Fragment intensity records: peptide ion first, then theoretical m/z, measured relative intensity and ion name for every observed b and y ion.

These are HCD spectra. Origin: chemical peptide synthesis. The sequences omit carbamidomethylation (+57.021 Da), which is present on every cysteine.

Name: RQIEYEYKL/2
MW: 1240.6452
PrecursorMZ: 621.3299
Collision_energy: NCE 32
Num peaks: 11
132.102 1 y1
260.197 20 y2
285.167 1 b2
398.251 3 b3
423.260 6 y3
527.294 17 b4
690.357 18 b5
715.366 1 y5
819.400 100 b6
982.463 59 b7
1110.558 3 b8

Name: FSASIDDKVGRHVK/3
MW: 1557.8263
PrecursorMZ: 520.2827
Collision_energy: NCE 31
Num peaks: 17
147.113 8 y1
235.108 22 b2
246.181 3 y2
383.240 2 y3
393.177 1 b4
412.267 5 y7(2+)
469.780 11 y8(2+)
527.294 8 y9(2+)
583.836 11 y10(2+)
596.363 7 y5
627.352 37 y11(2+)
662.870 98 y12(2+)
695.431 6 y6
706.386 100 y13(2+)
823.526 5 y7
938.553 2 y8
1053.580 2 y9

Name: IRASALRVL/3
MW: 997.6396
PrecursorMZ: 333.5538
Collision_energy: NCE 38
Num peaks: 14
132.102 13 y1
231.170 10 y2
270.192 65 b2
341.230 23 b3
384.746 12 b7(2+)
387.271 100 y3
428.262 50 b4
443.285 8 y8(2+)
499.299 35 b5
500.355 77 y4
571.393 23 y5
612.383 8 b6
658.425 6 y6
729.462 4 y7

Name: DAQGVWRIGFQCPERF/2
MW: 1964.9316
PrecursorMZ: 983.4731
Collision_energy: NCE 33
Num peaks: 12
187.071 5 b2
315.130 10 b3
322.187 25 y2
372.151 35 b4
471.220 15 b5
548.283 15 y4
708.313 10 y5
813.400 10 b7
900.934 15 b15(2+)
925.960 100 y15(2+)
1040.462 20 y8
1153.546 10 y9

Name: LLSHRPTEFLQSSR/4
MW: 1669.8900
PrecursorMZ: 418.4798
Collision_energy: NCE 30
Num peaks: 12
175.119 29 y1
227.175 17 b2
262.151 20 y2
349.183 100 y3
403.238 2 b7(2+)
467.759 70 b8(2+)
477.242 49 y4
541.293 70 b9(2+)
597.835 4 b10(2+)
607.367 9 b5
934.510 30 b8
1081.579 15 b9

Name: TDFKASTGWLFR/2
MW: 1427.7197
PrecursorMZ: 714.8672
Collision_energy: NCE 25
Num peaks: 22
175.119 5 y1
217.082 9 b2
322.187 4 y2
364.150 10 b3
435.271 5 y3
492.245 7 b4
533.296 27 y9(2+)
563.282 19 b5
606.830 100 y10(2+)
621.351 4 y4
650.314 5 b6
664.343 6 y11(2+)
678.372 13 y5
751.362 3 b7
779.420 13 y6
866.452 44 y7
937.489 81 y8
994.463 2 b9
1065.584 10 y9
1107.547 3 b10
1212.652 3 y10
1254.615 2 b11

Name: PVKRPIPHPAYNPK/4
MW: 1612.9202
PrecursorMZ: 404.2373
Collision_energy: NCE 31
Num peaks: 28
147.113 15 y1
197.128 9 b2
241.166 5 b4(2+)
244.166 40 y2
309.196 9 b8(3+)
345.184 100 y6(2+)
346.191 10 y9(3+)
346.234 13 b6(2+)
358.208 9 y3
365.226 16 b10(3+)
394.761 12 b7(2+)
419.580 2 b11(3+)
457.595 2 b12(3+)
462.240 4 y8(2+)
463.290 60 b8(2+)
473.274 18 y12(3+)
506.296 31 y13(3+)
511.817 2 b9(2+)
521.272 25 y4
547.335 15 b10(2+)
592.309 42 y5
628.867 10 b11(2+)
685.888 6 b12(2+)
689.362 42 y6
691.461 12 b6
788.514 1 b7
826.421 1 y7
925.573 2 b8

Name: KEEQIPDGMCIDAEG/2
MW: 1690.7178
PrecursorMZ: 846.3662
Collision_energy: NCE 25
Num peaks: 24
205.082 6 y2
258.145 2 b2
276.119 6 y3
387.187 2 b3
391.146 5 y4
504.230 2 y5
515.246 7 b4
594.755 7 b10(2+)
628.330 100 b5
651.297 4 b11(2+)
664.261 5 y6
708.810 10 b12(2+)
725.383 2 b6
744.329 16 b13(2+)
808.850 12 b14(2+)
840.410 5 b7
897.431 3 b8
1028.472 15 b9
1064.402 58 y10
1177.486 2 y11
1188.502 10 b10
1301.586 10 b11
1416.613 4 b12
1487.651 3 b13

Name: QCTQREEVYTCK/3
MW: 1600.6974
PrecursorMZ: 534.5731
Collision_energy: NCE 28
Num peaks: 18
147.113 7 y1
286.131 12 y4(2+)
289.096 7 b2
307.143 15 y2
335.665 5 y5(2+)
390.144 3 b3
408.191 26 y3
466.698 4 b7(2+)
516.232 3 b8(2+)
542.758 45 y8(2+)
571.254 68 y4
606.788 29 y9(2+)
657.311 100 y10(2+)
670.323 32 y5
728.303 6 b11(2+)
737.327 27 y11(2+)
799.365 9 y6
928.408 4 y7

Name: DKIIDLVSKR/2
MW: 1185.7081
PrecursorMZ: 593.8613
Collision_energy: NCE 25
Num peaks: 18
175.119 23 y1
244.129 66 b2
303.214 3 y2
357.213 66 b3
390.246 18 y3
415.758 2 y7(2+)
470.297 27 b4
472.300 33 y8(2+)
489.314 17 y4
536.348 67 y9(2+)
602.398 43 y5
698.408 7 b6
717.425 63 y6
797.477 7 b7
830.509 100 y7
884.509 2 b8
943.594 59 y8
1012.604 5 b9

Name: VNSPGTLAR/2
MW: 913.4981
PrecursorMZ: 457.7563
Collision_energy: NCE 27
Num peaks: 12
175.119 3 y1
214.119 55 b2
246.156 4 y2
301.151 26 b3
307.685 41 y6(2+)
351.201 22 y7(2+)
359.240 5 y3
460.288 10 y4
517.309 25 y5
614.362 100 y6
701.394 78 y7
815.437 19 y8